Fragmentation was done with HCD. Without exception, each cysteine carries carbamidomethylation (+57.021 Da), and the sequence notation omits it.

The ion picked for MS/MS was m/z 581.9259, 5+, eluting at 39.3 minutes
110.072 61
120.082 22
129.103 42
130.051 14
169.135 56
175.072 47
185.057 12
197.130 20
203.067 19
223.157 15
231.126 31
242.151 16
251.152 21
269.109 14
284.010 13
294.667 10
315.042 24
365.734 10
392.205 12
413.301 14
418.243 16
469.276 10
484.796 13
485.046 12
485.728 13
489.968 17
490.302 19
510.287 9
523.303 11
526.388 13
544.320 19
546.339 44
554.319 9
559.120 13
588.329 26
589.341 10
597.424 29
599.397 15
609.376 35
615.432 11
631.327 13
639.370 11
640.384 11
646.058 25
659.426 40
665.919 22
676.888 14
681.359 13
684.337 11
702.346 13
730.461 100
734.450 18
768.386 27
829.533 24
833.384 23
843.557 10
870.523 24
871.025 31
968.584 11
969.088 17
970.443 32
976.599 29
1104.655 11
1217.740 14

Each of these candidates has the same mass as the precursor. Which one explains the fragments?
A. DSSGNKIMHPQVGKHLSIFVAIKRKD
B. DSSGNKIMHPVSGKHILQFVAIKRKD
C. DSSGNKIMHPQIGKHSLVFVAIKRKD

Which one? B, DSSGNKIMHPVSGKHILQFVAIKRKD. The b and y ion matches total 14 for A, 21 for B and 14 for C.

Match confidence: 0.99
Peak labels:
110.072	H immonium
120.082	F immonium
169.135	int PV-CO
175.072	a2
185.057	b2-H2O
197.130	int PV
203.067	b2
223.157	int HI-CO
242.151	int LQ
251.152	int HI
269.109	int MH
365.734	y6 2+
413.301	int KRK
418.243	y3
469.276	int PVSGK
485.728	b9 2+
489.968	y12 3+
490.302	y12 3+ M+1
510.287	int KIMH
526.388	int IKRK
544.320	y9-NH3 2+
546.339	y4
609.376	y10 2+
646.058	y17 3+
659.426	y5
665.919	y11 2+
684.337	b7-H2O
702.346	b7
730.461	y6
734.450	y12 2+
829.533	y7
833.384	b8
870.523	y15 2+
871.025	y15 2+ M+1
968.584	y17 2+
969.088	y17 2+ M+1
970.443	b9
976.599	y8
1104.655	y9
1217.740	y10